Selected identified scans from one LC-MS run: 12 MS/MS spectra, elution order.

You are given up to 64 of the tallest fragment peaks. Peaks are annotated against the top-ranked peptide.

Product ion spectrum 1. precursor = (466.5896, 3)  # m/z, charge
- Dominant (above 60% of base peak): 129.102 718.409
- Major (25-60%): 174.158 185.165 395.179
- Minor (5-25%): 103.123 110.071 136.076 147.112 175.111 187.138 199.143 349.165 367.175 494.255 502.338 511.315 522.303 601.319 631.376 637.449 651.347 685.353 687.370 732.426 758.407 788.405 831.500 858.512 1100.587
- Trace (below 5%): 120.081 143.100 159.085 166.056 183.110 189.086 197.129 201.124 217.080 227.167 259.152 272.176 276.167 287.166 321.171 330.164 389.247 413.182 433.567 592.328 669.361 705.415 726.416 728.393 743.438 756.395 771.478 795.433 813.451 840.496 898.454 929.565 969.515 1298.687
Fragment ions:
788.405: y6
651.347: y5
110.071: Imm-H
601.319: y10(2+)
522.303: y4
1100.587: y9
494.255: y8(2+)
120.081: Imm-F
898.454: y7-18
433.567: y11(3+)
1298.687: y11
197.129: b2
Leading candidate: VPTLAQHESFLR (high, 90%)
Order not fixed by the main ion series: A5-Q6, S9-R12

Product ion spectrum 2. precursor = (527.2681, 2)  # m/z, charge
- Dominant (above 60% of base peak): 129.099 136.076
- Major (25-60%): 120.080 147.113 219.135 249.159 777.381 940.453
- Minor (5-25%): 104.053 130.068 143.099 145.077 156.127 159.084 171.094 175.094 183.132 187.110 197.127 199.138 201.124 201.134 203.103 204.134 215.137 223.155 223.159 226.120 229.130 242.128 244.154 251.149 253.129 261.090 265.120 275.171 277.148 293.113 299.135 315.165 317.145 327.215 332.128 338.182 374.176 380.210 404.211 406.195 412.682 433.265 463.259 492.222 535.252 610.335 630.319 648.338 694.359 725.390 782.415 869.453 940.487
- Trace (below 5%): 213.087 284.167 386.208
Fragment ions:
136.076: Imm-Y
777.381: y7
249.159: a2
147.113: y1
648.338: y6
275.171: y3
535.252: y5
204.134: y2
404.211: y4
187.110: y2-17
104.053: Imm-M
374.176: internal-ELM
406.195: b3
332.128: internal-MEA
Leading candidate: IYELMEAGK (very high, 99%)
Order not fixed by the main ion series: I1-Y2

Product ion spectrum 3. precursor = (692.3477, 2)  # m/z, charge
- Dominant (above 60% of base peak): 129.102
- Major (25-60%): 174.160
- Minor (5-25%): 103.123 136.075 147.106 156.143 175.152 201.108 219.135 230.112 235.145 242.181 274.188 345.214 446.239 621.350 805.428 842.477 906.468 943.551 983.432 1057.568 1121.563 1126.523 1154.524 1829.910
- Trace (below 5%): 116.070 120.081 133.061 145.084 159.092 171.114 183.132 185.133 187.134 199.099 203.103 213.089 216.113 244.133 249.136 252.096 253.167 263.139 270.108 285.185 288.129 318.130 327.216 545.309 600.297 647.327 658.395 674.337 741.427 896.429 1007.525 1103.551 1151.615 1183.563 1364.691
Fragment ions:
274.188: y2
136.075: Imm-Y
235.145: a2
1057.568: y10-64
1121.563: y10
906.468: y8
842.477: y8-64
805.428: y7
446.239: y4
658.395: y6
263.139: b2
545.309: y5
741.427: y7-64
1007.525: y9
1103.551: y10-18
Leading candidate: YVNTTM(ox)LVGDVR (very high, 99%)
Order not fixed by the main ion series: Y1-V2, G9-D10, V11-R12

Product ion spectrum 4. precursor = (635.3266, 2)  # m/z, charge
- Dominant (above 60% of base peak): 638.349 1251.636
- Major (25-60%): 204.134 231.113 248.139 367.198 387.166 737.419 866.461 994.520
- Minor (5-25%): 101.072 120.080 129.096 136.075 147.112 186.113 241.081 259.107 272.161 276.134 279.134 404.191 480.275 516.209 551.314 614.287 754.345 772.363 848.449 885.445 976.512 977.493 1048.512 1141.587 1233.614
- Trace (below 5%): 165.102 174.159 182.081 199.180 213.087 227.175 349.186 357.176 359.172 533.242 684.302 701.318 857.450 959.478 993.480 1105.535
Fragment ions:
638.349: y6
866.461: y8
737.419: y7
994.520: y9
367.198: y3
387.166: b3-17
204.134: y2
248.139: a2
101.072: a1
977.493: y9-17
516.209: b4-17
885.445: b8-18
976.512: y9-18
772.363: b7-18
276.134: b2
551.314: y5
259.107: b2-17
136.075: Imm-Y
120.080: Imm-F
147.112: y1
614.287: b5-18
1141.587: y10
848.449: y8-18
1048.512: b9-18
404.191: b3
272.161: internal-SAL
1105.535: b10-18
357.176: internal-QEV
349.186: y3-18
Leading candidate: QFQEVSALYGK (very high, 99%)
Order not fixed by the main ion series: A7-L8

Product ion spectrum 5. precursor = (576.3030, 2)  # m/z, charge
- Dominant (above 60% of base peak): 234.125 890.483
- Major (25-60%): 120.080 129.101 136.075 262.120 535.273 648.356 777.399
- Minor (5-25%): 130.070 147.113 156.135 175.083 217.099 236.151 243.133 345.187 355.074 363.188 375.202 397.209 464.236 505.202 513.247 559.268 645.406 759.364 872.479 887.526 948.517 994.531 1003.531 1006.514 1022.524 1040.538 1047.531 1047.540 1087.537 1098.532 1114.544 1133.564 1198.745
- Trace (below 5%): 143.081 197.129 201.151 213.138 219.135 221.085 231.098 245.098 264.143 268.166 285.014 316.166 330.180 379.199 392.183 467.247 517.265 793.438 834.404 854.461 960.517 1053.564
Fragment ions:
234.125: a2
890.483: y8
777.399: y7
120.080: Imm-F
129.101: y1-18
648.356: y6
535.273: y5
262.120: b2
464.236: y4
375.202: b3
243.133: internal-LE
147.113: y1
363.188: y3
872.479: y8-18
517.265: y5-18
316.166: y6-17(2+)
231.098: internal-TE
Leading candidate: NFLELATESK (very high, 99%)
Order not fixed by the main ion series: N1-F2, E8-S9

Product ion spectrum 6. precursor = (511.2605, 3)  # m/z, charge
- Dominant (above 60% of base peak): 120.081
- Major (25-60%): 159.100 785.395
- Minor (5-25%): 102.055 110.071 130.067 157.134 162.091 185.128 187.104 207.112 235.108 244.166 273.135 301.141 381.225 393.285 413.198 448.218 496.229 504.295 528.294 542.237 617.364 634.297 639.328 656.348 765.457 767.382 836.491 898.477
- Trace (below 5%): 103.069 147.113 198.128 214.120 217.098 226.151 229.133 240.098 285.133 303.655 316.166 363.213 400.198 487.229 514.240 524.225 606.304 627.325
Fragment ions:
120.081: Imm-F
785.395: y6
244.166: y2
898.477: y7
110.071: Imm-H
207.112: a2
656.348: y5
381.225: y3
767.382: y6-18
542.237: internal-EQFH
235.108: b2
528.294: y4
102.055: Imm-E
639.328: y5-17
448.218: b4
634.297: b5
285.133: internal-FH
316.166: b3-18
214.120: internal-VN
147.113: y1
606.304: a5
363.213: y3-18
217.098: b2-18
487.229: internal-SVNW
400.198: internal-VNW
Leading candidate: FSVNWLEQFHPK (very high, 99%)
Order not fixed by the main ion series: F1-S2, V3-N4

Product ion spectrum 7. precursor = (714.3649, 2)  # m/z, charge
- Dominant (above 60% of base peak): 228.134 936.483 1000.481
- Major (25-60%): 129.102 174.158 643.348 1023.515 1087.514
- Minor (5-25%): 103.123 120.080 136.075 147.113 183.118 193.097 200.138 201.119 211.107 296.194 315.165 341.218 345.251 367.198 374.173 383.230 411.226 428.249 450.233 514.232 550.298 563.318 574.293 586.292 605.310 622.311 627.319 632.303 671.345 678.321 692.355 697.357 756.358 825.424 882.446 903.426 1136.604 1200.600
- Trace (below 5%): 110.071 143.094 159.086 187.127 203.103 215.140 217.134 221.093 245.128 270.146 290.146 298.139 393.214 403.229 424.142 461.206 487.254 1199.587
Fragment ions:
228.134: b2
1000.481: y8
936.483: y8-64
129.102: y1-18
1087.514: y9
1023.515: y9-64
193.097: internal-GY-28
136.075: Imm-Y
200.138: a2
341.218: b3
211.107: b2-17
1136.604: y10-64
627.319: y5
120.080: Imm-F
1200.600: y10
903.426: y7
756.358: y6
514.232: y4
411.226: b4-17
450.233: y4-64
315.165: internal-NLS
374.173: internal-PFE
147.113: y1
563.318: y5-64
367.198: y3
428.249: b4
487.254: internal-PFEL
461.206: internal-SPFE
217.134: internal-PF-28
245.128: internal-PF
221.093: internal-GY
Leading candidate: LNLSPFELM(ox)GYK (very high, 99%)
Order not fixed by the main ion series: L1-N2, G10-Y11

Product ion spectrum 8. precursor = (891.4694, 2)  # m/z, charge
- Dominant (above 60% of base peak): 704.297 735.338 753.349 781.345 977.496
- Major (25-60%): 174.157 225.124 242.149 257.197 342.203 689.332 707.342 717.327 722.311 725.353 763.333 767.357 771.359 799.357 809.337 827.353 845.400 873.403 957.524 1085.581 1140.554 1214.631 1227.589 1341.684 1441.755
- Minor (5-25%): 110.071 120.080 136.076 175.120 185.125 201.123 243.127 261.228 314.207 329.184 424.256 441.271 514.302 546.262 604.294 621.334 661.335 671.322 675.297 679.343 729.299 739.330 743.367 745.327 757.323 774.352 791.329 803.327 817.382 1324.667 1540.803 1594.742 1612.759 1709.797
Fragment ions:
977.496: y9
1227.589: y11
225.124: b2-17
242.149: b2
767.357: y7
1140.554: y10
329.184: b3
604.294: y6
136.076: Imm-Y
424.256: b4-18
1540.803: y14
Leading candidate: LQSLLSYPIYGDEVGK (high, 90%)
Order not fixed by the main ion series: L1-Q2, P8-I9, G11-K16

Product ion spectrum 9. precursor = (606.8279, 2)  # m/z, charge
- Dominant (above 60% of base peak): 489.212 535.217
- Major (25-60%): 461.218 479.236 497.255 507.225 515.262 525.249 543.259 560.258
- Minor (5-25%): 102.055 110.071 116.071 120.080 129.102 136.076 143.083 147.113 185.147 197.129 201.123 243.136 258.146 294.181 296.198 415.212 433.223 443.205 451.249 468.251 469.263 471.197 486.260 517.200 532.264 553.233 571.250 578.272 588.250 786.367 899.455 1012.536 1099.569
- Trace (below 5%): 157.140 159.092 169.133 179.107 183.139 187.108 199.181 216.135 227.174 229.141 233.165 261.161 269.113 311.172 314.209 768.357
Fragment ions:
899.455: y7
120.080: Imm-F
129.102: y1-18
786.367: y6
201.123: b2
296.198: b3-18
1099.569: y9
1012.536: y8
294.181: y2
102.055: Imm-E
147.113: y1
768.357: y6-18
314.209: b3
Leading candidate: LSIIEFSEFK (high, 90%)
Order not fixed by the main ion series: E5-E8

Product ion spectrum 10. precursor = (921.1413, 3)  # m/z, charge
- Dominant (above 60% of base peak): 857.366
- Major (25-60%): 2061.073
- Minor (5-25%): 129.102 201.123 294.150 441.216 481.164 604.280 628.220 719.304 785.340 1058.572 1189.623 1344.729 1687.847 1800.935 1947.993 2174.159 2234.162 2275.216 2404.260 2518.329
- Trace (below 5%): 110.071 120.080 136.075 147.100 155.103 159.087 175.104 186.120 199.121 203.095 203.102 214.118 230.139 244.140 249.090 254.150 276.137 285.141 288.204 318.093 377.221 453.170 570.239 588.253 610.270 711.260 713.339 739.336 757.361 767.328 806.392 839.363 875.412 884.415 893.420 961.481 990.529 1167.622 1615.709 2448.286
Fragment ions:
2061.073: y17
1947.993: y16
1344.729: y11
2275.216: y19
2174.159: y18
1800.935: y15
201.123: a2
1687.847: y14
2404.260: y20
570.239: b5-18
120.080: Imm-F
136.075: Imm-Y
288.204: y2
588.253: b5
990.529: y8
Leading candidate: DIEETIIFLNNDPTRPAYIEEIR (high, 90%)
Order not fixed by the main ion series: D1-E3, N10-D12, P13-R15, P16-E21, I22-R23

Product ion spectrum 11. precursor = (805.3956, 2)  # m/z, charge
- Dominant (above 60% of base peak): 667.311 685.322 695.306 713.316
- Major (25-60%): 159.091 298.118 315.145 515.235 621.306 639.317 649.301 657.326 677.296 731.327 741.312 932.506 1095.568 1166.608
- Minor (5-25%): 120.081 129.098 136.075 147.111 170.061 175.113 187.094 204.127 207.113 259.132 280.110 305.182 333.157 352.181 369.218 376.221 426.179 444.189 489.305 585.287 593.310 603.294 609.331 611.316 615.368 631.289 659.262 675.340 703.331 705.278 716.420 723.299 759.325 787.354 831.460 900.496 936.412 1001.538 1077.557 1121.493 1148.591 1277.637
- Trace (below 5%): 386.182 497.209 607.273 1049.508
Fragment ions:
159.091: Imm-W
298.118: b2-18
1095.568: y10
1166.608: y11
932.506: y9
444.189: b3
376.221: y4
305.182: y3
136.075: Imm-Y
489.305: y5
831.460: y8
147.111: y1
426.179: b3-18
1277.637: y12-17
1148.591: y11-18
1077.557: y10-18
1121.493: b9
386.182: internal-WQA
Leading candidate: (ac)-SWQAYTDNLLATGK (very high, 99%)
Order not fixed by the main ion series: S1-Q3, D7-L9, T12-G13

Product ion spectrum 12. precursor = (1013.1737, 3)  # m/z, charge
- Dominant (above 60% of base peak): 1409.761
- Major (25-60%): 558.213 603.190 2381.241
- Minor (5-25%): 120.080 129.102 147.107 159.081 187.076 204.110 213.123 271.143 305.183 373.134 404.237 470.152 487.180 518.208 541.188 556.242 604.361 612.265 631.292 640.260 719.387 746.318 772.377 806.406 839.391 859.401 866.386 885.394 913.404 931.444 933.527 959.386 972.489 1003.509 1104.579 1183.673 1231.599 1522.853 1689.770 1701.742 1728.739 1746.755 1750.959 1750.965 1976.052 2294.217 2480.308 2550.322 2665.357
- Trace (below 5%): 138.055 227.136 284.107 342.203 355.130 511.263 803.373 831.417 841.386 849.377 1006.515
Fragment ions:
1409.761: y13
2381.241: y22
558.213: b6
2480.308: y23
1522.853: y14
541.188: b6-17
305.183: y3
933.527: y9
2294.217: y21
129.102: y1-18
470.152: b5-17
373.134: b4
1183.673: y11
2665.357: y25
1750.959: y16
719.387: y7
487.180: b5
604.361: y6
640.260: b7-17
355.130: b4-18
342.203: internal-DLI
Leading candidate: DADANAVSSDDLIDLLPEHITIDSIVTGK (high, 90%)
Order not fixed by the main ion series: D1-A4, S9-I13, D14-L15, P17-E18, H19-I20, T21-I22, S24-V26, T27-K29

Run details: Digested with trypsin.